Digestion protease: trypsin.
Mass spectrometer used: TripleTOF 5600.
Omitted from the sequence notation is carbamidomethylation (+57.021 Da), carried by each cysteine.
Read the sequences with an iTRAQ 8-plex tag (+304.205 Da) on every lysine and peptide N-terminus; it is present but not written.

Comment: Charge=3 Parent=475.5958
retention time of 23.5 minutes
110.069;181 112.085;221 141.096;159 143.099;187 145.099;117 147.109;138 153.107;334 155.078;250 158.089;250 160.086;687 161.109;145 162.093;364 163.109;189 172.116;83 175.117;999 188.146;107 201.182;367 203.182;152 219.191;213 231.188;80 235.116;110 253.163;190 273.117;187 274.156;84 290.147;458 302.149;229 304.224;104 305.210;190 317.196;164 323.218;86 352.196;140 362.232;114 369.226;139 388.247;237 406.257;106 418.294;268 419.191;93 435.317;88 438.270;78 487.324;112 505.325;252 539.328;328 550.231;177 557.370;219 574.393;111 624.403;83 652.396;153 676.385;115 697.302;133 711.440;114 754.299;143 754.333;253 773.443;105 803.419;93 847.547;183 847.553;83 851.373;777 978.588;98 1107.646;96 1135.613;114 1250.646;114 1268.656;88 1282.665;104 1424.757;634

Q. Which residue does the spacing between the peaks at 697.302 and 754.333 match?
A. The spacing comes out at 57.031. That corresponds to glycine (G), residue mass 57.021.

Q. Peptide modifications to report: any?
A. Nope.

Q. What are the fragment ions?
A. y1 +R at 175.12, y2 +D at 290.15, y3 +E at 419.19, y4 +M at 550.23, y5 +F at 697.30, y6 +G at 754.33, y7 +P at 851.37, b1 +L at 418.29, b2 +R at 574.39, b5++ +PGF at 438.27, b7 +ME at 1135.61, b8 +D at 1250.65, y2-NH3 at 273.12, b2-NH3 at 557.37, b4-NH3 at 711.44, precursor at 1424.76, int(PGF) at 302.15, R-NH3 immonium at 112.09, cleaved tag at 305.21

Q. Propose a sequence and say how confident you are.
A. LRPGFMEDR
Estimated confidence: good, 90%